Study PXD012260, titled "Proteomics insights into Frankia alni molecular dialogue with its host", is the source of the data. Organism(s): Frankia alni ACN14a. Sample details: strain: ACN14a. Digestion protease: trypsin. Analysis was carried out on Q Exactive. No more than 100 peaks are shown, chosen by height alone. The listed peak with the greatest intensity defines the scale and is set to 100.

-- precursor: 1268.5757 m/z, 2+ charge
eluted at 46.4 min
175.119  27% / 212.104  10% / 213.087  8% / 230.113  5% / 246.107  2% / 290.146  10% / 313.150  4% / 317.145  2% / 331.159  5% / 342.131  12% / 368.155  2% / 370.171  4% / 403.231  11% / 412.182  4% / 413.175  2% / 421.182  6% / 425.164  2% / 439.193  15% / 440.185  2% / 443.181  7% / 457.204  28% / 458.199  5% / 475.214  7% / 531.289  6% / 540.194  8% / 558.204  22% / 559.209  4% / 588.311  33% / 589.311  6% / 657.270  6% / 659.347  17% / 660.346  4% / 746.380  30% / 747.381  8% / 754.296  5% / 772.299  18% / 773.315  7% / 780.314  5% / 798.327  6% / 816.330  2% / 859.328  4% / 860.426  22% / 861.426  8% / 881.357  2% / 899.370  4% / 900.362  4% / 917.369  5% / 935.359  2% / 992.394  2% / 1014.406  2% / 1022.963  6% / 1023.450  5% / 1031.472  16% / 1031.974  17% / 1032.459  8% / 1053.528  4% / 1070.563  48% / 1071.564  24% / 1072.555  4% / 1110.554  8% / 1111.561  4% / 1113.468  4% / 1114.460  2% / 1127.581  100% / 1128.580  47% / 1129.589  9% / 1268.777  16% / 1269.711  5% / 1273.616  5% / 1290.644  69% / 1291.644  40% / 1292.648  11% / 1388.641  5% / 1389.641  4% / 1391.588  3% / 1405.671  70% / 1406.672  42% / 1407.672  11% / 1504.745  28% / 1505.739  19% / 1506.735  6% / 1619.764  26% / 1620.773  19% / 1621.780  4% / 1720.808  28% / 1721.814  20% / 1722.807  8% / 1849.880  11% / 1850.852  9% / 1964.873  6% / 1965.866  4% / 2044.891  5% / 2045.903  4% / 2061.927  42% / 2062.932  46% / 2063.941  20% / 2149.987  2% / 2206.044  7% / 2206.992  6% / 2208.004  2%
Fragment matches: {"175.119": "y1", "290.146": "y2", "403.231": "y3", "531.289": "y4", "588.311": "y5", "659.347": "y6", "746.380": "y7", "860.426": "y8", "1070.563": "y10", "1127.581": "y11", "1290.644": "y12", "1405.671": "y13", "1504.745": "y14", "1619.764": "y15", "1720.808": "y16", "1849.880": "y17", "1964.873": "y18", "2061.927": "y19", "1031.472": "y19(2+)", "230.113": "b3", "331.159": "b4", "475.214": "b6", "816.330": "b9", "1053.528": "y10-NH3", "1110.554": "y11-NH3", "1273.616": "y12-NH3", "1388.641": "y13-NH3", "2044.891": "y19-NH3", "1022.963": "y19-NH3(2+)", "212.104": "b3-H2O", "313.150": "b4-H2O", "370.171": "b5-H2O", "457.204": "b6-H2O", "798.327": "b9-H2O", "899.370": "b10-H2O", "1014.406": "b11-H2O", "1113.468": "b12-H2O", "213.087": "PD internal", "246.107": "TGS internal", "317.145": "ATGS internal", "342.131": "PDE internal", "443.181": "PDET internal", "558.204": "PDETD internal", "657.270": "PDETDV internal", "559.209": "PDETD internal+i", "589.311": "y5+i", "660.346": "y6+i", "747.381": "y7+i", "861.426": "y8+i", "1031.974": "y19(2+)+i", "1071.564": "y10+i", "1111.561": "y11-NH3+i", "1128.580": "y11+i", "1129.589": "y11+2i", "1291.644": "y12+i", "1292.648": "y12+2i", "1389.641": "y13-NH3+i", "1406.672": "y13+i", "1407.672": "y13+2i", "1505.739": "y14+i", "1506.735": "y14+2i", "1620.773": "y15+i", "1621.780": "y15+2i", "1721.814": "y16+i", "1722.807": "y16+2i", "1965.866": "y18+i", "2045.903": "y19-NH3+i", "2062.932": "y19+i", "2063.941": "y19+2i"}
Potential peptides:
1. GTATGSPDETDVDYGPLNSAGQLDR: very strong
Elemental formula: C104H162N30O44 | Calculated mass: 2535.1361 Da | Precursor error: +0.3 ppm | Share of listed intensity explained: 87% | From protein: Aldehyde dehydrogenase (FRAAL6022, Q0RD28) | Location: 308-332 | Residues whose order the peaks leave open: G1-A3, G5-S6, P16-L17